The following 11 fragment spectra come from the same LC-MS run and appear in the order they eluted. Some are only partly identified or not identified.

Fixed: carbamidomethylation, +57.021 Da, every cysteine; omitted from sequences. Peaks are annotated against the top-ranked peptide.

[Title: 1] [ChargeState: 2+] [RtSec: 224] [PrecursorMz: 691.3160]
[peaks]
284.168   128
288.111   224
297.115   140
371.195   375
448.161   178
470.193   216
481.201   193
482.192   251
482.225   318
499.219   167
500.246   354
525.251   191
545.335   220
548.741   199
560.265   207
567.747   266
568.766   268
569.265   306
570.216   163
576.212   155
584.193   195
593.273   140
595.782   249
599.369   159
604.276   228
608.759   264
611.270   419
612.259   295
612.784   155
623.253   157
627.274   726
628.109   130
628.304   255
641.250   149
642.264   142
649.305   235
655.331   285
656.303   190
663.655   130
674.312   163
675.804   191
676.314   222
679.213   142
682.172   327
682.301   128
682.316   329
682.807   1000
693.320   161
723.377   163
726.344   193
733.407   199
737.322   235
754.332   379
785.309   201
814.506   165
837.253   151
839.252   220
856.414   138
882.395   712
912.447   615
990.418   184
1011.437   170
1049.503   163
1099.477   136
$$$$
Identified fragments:
ion	m/z
y2	284.168
y4	500.246
y5	628.304
y6++	371.195
y8	912.447
y9	1049.503
y9++	525.251
y10++	568.766
b5	470.193
b7	641.250
b8	754.332
b9	882.395
b10	1011.437
y4-H2O	482.225
y5-NH3	611.270
y6-H2O	723.377
y10-NH3++	560.265
b7-H2O	623.253
b8-NH3	737.322
a8	726.344
precursor-H2O++	682.316
precursor-NH3++	682.807
int(QESH)	482.192
y10++ iso1	569.265
Putative peptide: ASSSHGNIQESHK
Certainty: 99%
Order not shown by the fragments: A1-S3, G6-N7, H12-K13

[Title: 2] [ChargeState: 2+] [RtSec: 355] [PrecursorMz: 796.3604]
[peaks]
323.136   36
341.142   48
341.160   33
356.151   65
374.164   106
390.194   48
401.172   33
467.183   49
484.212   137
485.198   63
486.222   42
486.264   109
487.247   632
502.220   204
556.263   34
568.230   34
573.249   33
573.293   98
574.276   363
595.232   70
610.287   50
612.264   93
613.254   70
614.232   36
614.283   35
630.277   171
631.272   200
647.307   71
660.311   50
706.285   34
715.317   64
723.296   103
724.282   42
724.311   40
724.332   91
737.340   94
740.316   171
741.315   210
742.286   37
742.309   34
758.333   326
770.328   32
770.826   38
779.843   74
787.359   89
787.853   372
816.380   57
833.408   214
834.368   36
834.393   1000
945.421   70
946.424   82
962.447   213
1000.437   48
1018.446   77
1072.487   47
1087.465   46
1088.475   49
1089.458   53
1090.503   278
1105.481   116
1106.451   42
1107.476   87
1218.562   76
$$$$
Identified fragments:
ion	m/z
y3	390.194
y4	487.247
y5	574.276
y6	737.340
y7	834.393
y8	962.447
y9	1090.503
y10	1218.562
y11++	660.311
y12++	724.332
b4	374.164
b5	502.220
b6	630.277
b7	758.333
b9	1018.446
b10	1105.481
y5-H2O	556.263
y7-H2O	816.380
y8-NH3	945.421
y9-H2O	1072.487
b4-H2O	356.151
b5-H2O	484.212
b5-NH3	485.198
b6-H2O	612.264
b6-NH3	613.254
b7-H2O	740.316
b7-NH3	741.315
b9-H2O	1000.437
b10-H2O	1087.465
precursor-H2O++	787.359
precursor-NH3++	787.853
int(PQN[Deamidated])	341.142
int(QTQQ)	486.222
y8-NH3 iso1	946.424
b10-H2O iso1	1088.475
Putative peptide: GSQTQQQPYSPQN[Deamidated]K
Certainty: 80%
Competing matches: GSQTQQQPYSPQ[Deamidated]NK [20%]

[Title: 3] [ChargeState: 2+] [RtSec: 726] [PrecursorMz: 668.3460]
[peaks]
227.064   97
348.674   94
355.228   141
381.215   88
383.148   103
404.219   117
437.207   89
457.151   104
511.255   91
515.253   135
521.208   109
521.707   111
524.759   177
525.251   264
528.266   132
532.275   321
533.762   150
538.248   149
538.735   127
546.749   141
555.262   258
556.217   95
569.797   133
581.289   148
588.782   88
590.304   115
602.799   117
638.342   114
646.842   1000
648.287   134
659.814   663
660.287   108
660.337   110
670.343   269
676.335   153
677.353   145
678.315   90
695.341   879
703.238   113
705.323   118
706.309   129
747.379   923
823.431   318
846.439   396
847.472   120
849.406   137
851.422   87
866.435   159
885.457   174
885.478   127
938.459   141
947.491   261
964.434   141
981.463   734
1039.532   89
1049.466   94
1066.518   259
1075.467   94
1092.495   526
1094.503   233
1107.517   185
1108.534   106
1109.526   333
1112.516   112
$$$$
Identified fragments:
ion	m/z
y3	404.219
y4	532.275
y5	695.341
y6	866.435
y7	981.463
y8	1109.526
y8++	555.262
b3	355.228
b9++	581.289
y4-NH3	515.253
y5-NH3	678.315
y6-NH3	849.406
y7-NH3	964.434
y8-NH3	1092.495
y8-NH3++	546.749
y9-H2O++	602.799
int(IQDK[Carbamyl])	528.266
Putative peptide: LIQDK[Carbamyl]YQQTR
Certainty: 90%
Order not shown by the fragments: Q8-T9

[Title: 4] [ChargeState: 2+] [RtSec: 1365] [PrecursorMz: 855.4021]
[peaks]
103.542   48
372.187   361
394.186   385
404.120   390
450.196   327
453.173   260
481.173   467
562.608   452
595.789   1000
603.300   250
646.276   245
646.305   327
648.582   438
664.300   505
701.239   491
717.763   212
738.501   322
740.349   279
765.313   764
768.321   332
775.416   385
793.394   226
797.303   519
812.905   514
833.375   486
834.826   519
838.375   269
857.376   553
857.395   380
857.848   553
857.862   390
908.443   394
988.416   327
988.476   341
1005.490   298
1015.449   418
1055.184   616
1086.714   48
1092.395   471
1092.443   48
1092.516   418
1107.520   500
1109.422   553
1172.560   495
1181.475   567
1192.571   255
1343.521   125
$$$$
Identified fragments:
ion	m/z
y5	603.300
y6	740.349
y8	908.443
y9	1005.490
y10	1092.516
b4	450.196
b11	1107.520
y7-H2O	793.394
y9-NH3	988.476
y11-NH3	1172.560
Putative peptide: SAYQAPSPPAHSGFHR
Certainty: 80%

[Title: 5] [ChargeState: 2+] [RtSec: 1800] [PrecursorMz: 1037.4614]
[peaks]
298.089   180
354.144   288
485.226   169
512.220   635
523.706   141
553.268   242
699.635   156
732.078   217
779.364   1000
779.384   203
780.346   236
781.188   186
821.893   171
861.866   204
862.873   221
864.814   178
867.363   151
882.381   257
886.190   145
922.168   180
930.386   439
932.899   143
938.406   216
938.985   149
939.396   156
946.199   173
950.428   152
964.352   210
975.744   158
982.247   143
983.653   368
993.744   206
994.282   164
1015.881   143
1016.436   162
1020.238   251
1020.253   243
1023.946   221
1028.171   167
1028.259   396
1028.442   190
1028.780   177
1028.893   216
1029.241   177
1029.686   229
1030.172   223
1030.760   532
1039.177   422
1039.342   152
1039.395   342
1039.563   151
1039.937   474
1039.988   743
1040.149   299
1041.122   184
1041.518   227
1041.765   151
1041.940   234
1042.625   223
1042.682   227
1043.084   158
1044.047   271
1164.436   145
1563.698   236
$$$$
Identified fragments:
ion	m/z
y5	553.268
y7	779.384
y9	950.428
y16++	861.866
y17++	930.386
b4	512.220
b7	867.363
b8	938.406
precursor-H2O++	1028.442
Putative peptide: TIHCPEEASVGNPEGAFMK
Certainty: 65%

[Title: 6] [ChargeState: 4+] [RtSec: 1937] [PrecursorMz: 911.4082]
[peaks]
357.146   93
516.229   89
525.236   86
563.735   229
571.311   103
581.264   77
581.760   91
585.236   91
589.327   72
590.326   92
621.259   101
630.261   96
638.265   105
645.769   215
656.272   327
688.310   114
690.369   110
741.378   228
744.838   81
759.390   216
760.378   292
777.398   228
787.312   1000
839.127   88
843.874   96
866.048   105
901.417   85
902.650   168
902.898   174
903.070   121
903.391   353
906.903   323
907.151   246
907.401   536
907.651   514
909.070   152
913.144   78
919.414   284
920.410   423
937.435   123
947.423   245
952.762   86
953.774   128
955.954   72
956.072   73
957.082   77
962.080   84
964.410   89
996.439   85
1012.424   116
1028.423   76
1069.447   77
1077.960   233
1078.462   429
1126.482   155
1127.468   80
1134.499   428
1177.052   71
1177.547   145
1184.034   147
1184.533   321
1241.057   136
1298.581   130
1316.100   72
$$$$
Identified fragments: no assignments
Putative peptide: no reliable match

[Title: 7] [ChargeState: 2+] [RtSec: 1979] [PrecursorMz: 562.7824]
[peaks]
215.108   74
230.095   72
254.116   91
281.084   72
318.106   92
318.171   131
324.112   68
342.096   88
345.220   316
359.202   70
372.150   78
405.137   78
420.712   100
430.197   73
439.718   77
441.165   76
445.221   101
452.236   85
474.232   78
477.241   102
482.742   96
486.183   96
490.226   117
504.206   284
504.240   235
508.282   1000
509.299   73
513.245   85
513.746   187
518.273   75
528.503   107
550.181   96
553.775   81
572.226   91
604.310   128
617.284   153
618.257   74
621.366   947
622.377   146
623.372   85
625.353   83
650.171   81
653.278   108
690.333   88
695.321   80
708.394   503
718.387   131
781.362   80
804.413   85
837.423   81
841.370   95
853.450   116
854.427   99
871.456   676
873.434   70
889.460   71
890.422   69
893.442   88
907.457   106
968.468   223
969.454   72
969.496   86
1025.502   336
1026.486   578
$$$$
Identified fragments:
ion	m/z
y3	345.220
y4	508.282
y5	621.366
y6	708.394
y7	871.456
y8	968.468
y9	1025.502
y9++	513.245
b5	504.206
b6	617.284
b8	893.442
y2-NH3	215.108
y7-H2O	853.450
y7-NH3	854.427
y9-H2O++	504.240
precursor-H2O++	553.775
int(GD[Dehydrated]Y)	318.106
int(GD[Dehydrated]YS)	405.137
Putative peptide: VGD[Dehydrated]YSLYIGR
Certainty: 90%
Order not shown by the fragments: G9-R10

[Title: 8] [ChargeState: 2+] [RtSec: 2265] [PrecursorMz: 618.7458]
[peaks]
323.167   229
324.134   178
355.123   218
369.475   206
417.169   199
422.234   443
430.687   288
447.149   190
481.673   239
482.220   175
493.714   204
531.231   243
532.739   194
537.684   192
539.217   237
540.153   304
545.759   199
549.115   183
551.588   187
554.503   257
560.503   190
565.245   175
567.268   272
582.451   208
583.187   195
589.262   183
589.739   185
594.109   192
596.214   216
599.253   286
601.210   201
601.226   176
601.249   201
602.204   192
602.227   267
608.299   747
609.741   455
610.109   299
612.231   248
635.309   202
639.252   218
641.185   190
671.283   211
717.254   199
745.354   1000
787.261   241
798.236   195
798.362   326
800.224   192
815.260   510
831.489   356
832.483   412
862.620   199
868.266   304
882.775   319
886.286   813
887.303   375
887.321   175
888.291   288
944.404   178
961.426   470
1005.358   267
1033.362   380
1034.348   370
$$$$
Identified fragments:
ion	m/z
y4	422.234
y6	608.299
y7	745.354
y8++	430.687
y9	961.426
b7	815.260
b8	886.286
b9	1033.362
y9-NH3	944.404
b8-H2O	868.266
a7	787.261
a9	1005.358
precursor-H2O++	609.741
Putative peptide: DCTDHGEAFGK
Certainty: 99%
Order not shown by the fragments: D1-C2, G6-E7, G10-K11

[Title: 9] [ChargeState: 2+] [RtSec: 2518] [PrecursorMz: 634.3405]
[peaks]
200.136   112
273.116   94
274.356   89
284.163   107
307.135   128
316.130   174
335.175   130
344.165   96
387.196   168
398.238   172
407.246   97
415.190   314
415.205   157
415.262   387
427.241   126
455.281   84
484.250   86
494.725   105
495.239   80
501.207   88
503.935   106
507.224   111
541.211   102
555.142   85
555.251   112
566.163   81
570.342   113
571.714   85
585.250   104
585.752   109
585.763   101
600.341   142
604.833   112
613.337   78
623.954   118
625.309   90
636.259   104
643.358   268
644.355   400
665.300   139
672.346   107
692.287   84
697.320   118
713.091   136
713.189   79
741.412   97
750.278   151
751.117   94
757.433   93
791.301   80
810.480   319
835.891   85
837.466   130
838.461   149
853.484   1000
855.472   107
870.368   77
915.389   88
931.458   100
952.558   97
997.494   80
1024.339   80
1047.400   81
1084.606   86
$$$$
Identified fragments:
ion	m/z
y3	415.262
y5	643.358
y7	853.484
y7++	427.241
y8	952.558
b3	316.130
b4	415.205
y3-NH3	398.238
Putative peptide: SPMVPLPMPK[Carbamyl]K
Certainty: 35%

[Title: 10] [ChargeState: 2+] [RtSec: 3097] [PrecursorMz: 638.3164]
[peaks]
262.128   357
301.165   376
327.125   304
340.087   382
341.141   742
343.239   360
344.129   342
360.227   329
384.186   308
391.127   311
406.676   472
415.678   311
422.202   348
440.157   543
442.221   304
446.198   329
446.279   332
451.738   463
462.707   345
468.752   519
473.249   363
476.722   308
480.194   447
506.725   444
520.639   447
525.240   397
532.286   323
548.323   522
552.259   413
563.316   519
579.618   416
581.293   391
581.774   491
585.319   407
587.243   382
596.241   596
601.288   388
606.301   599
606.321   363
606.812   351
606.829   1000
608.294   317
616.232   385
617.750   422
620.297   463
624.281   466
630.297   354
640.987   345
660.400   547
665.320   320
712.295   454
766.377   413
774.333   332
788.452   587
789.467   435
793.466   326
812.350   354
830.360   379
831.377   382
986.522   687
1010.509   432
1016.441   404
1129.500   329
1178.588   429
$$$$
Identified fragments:
ion	m/z
y5	660.400
y6	788.452
y9	1178.588
b3	341.141
b5	616.232
b7	830.360
b8	1016.441
y8-CH4SO	986.522
b6-CH4SO	665.320
b6-NH3	712.295
b7-H2O	812.350
precursor-CH4SO++	606.321
Putative peptide: PQDM[Oxidation]QLTWLK
Certainty: 98%
Order not shown by the fragments: Q2-D3, L6-T7, L9-K10

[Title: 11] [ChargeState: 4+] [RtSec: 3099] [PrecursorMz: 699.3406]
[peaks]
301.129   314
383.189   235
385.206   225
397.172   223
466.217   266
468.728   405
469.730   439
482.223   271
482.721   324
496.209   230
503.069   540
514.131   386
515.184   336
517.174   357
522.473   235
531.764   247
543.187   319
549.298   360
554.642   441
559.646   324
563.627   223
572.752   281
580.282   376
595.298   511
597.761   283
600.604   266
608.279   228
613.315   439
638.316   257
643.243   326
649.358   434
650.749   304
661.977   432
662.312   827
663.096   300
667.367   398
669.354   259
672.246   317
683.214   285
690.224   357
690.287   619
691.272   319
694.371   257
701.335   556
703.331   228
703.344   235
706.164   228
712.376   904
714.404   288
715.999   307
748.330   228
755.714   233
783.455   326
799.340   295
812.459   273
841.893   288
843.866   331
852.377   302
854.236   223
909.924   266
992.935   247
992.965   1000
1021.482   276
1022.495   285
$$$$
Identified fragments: no assignments
Putative peptide: unassigned

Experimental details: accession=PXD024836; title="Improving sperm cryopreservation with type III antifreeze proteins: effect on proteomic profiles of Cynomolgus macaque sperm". The sample: organism: Macaca fascicularis; material: sperm. Digestion protease: trypsin. The instrument in this experiment was timsTOF Pro.